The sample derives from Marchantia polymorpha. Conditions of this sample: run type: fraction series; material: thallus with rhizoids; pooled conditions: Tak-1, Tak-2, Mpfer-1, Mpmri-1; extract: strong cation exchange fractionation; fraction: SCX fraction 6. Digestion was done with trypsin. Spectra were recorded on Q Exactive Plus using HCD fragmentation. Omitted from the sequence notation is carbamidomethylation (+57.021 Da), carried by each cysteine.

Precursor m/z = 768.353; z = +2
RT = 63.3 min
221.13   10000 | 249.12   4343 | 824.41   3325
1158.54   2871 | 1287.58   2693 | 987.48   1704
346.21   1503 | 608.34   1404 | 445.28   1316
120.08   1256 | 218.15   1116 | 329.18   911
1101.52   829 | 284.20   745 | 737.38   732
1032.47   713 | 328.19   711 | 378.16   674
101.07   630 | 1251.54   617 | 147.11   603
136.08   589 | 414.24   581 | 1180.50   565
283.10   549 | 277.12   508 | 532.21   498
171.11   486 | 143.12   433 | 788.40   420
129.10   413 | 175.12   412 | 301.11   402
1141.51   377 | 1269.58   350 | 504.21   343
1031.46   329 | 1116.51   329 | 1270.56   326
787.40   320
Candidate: TFEGNYSEYVQAK
Match confidence: secure, 99%
Formula: C69H98N16O24 | Theoretical neutral mass: 1534.6940 Da | Share of listed intensity explained: 87% | Precursor neutral mass: 1534.691 Da | Residues the ladder does not order: T1-F2
Identified fragments:
101.07: imm Q
120.08: imm F
129.10: y1-H2O
136.08: imm Y
147.11: y1
218.15: y2
221.13: a2
249.12: b2
277.12: int. FE
283.10: int. EGN-H2O
301.11: int. EGN
328.19: y3-H2O
329.18: y3-NH3
346.21: y3
378.16: b3
445.28: y4
532.21: b5-NH3
608.34: y5
737.38: y6
824.41: y7
987.48: y8
1101.52: y9
1141.51: y10-NH3
1158.54: y10
1269.58: y11-H2O
1270.56: y11-NH3
1287.58: y11